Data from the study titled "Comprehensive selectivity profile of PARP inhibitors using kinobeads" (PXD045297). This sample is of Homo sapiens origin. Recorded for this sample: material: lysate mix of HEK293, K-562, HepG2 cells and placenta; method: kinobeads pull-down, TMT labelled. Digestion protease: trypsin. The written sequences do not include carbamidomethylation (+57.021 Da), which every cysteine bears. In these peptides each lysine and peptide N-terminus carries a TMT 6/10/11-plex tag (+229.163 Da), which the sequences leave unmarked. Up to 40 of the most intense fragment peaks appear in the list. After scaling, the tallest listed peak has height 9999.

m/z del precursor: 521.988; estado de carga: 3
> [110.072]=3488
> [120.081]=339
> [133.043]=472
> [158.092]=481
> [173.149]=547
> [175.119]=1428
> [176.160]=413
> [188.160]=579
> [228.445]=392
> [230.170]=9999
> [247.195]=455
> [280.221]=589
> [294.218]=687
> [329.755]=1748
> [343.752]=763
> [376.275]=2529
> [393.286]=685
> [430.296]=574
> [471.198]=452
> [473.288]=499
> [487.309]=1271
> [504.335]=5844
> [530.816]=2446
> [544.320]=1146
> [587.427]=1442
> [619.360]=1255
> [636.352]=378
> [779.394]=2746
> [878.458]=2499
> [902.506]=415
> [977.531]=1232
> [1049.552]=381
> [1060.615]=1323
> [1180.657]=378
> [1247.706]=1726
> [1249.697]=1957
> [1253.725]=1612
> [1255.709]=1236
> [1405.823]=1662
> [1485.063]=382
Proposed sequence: KVVCDQK 0.99
Modified residues: only the fixed ones
Matched intensity: 60%
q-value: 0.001
Measured neutral mass: 1562.942 Da
Fragment matches: imm. C(cam) at 133.043, whole tag at 230.170, b1 2+ at 294.218, b2 2+ at 343.752, y1 at 376.275, b3 2+ at 393.286, y2-NH3 at 487.309, y2 at 504.335, b5 2+ at 530.816, b1 at 587.427, y3 at 619.360, y4 at 779.394, y5 at 878.458, y6 at 977.531, b5 at 1060.615